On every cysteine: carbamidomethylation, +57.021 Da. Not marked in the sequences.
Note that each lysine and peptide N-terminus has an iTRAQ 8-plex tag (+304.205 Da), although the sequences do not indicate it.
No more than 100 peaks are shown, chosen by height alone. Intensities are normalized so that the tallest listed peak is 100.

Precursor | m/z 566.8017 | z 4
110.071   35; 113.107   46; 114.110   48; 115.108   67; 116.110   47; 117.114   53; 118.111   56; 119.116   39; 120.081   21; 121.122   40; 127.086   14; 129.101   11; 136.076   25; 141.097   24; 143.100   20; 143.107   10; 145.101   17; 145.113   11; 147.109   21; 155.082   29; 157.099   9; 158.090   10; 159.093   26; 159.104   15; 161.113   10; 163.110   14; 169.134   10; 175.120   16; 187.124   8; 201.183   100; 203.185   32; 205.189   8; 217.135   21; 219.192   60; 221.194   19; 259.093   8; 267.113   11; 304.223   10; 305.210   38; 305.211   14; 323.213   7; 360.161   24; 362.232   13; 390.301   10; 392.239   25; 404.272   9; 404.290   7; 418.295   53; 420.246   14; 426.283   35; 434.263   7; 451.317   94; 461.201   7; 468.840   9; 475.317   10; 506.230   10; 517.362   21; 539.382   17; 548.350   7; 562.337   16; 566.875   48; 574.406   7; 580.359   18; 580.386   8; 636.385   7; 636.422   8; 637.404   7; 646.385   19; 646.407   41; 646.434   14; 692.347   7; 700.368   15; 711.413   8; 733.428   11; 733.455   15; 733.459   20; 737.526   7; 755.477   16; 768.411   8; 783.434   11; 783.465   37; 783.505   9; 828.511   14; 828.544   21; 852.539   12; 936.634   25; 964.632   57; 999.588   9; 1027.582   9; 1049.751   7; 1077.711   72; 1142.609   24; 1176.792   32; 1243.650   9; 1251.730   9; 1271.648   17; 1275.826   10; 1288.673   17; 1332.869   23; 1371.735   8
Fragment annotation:
  451.317 y1 +K
  580.359 y2 +E
  711.413 y3 +M
  768.411 y4 +G
  418.295 b1 +L
  517.362 b2 +V
  646.407 b3 +E
  783.465 b4 +H
  392.239 b4++
  1027.582 b6 +PF
  1142.609 b7 +D
  1271.648 b8 +E
  700.368 b9++ +Q
  390.301 a1
  999.588 a6
  110.071 imm(H)
  305.211 cleaved tag
  113.107 tag reporter
  114.110 tag reporter
  115.108 tag reporter
  116.110 tag reporter
  117.114 tag reporter
  118.111 tag reporter
  119.116 tag reporter
  121.122 tag reporter
Top candidate: LVEHPFDEQPGMEK
Match confidence: confident, 99%
PTMs: only the fixed ones
Monoisotopic mass: 2263.1768 Da
Explained intensity: 38%
Backbone bonds with an ion: 12 of 13
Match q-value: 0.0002
Precursor neutral mass: 2263.178 Da
Residues the ladder does not order: P5-F6

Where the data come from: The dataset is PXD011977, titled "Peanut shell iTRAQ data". The sample material stems from Arachis hypogaea. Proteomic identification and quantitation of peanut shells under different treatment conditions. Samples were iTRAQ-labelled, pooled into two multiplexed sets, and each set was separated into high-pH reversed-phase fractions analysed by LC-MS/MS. The sample: run type: fraction series; material: shell; extract: high-pH reversed-phase peptide fraction; itraq channels: mixed treatment conditions. The proteins underwent trypsin digestion. Measurements were performed with TripleTOF 5600 as the instrument.